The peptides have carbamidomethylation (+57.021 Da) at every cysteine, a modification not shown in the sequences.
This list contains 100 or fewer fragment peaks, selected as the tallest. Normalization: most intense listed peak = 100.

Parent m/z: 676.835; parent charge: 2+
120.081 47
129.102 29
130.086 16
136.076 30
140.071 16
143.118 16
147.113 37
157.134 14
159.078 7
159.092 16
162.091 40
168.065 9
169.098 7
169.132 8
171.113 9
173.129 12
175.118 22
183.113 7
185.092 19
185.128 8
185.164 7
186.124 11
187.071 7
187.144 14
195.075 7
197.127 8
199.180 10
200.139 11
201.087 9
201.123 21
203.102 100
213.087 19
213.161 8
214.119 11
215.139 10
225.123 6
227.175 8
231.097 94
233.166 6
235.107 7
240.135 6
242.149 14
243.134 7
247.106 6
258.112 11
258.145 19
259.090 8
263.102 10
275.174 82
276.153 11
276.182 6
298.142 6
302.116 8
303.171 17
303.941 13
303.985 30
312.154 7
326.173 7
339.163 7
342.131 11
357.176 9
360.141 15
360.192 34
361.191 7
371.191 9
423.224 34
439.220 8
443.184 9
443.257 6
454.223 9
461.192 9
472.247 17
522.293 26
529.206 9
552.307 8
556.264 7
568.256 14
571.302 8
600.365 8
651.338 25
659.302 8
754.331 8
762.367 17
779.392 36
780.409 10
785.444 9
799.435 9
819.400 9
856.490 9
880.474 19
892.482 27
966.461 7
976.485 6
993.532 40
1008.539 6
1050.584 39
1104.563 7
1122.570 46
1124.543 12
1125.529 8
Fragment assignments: y1 +K at 147.113, y2 +E at 276.153, y3 +F at 423.224, y4 +V at 522.293, y5 +E at 651.338, y5++ at 326.173, y6 +Q at 779.392, y7 +L at 892.482, y8 +T at 993.532, y9 +E at 1122.570, b2 +TE at 231.097, b3 +E at 360.141, b4 +T at 461.192, y1-H2O at 129.102, y1-NH3 at 130.086, y2-H2O at 258.145, y6-NH3 at 762.367, y8-NH3 at 976.485, y9-H2O at 1104.563, b2-H2O at 213.087, b3-H2O at 342.131, b4-H2O at 443.184, b5-H2O at 556.264, a2 at 203.102, internal-TL-CO at 187.144, internal-TL-H2O at 197.127, internal-TL at 215.139, internal-LQ at 242.149, internal-QEV at 357.176, internal-LQE at 371.191, imm. F at 120.081
Best candidate: TEETLQEVFEK, probability 99%
Molecular formula: C59H93N13O23 | Calculated mass: 1351.6507 Da | Intensity explained: 46% | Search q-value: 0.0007 | Protein: Nucleolin (NCL, P19338) | Residues: 498-508 | Protein's organism: Homo sapiens | Observed mass: 1351.655 Da | Stretches of unproven order: T1-E2

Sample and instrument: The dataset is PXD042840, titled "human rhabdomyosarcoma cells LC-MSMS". This sample is of Homo sapiens origin. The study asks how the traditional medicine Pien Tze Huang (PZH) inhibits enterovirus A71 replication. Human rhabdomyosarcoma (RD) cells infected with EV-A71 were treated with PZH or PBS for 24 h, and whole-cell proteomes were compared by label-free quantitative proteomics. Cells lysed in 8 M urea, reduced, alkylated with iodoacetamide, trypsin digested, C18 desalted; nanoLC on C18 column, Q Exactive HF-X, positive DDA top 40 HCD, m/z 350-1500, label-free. Sample conditions: run type: blank. Digestion protease: trypsin. The method of fragmentation was HCD.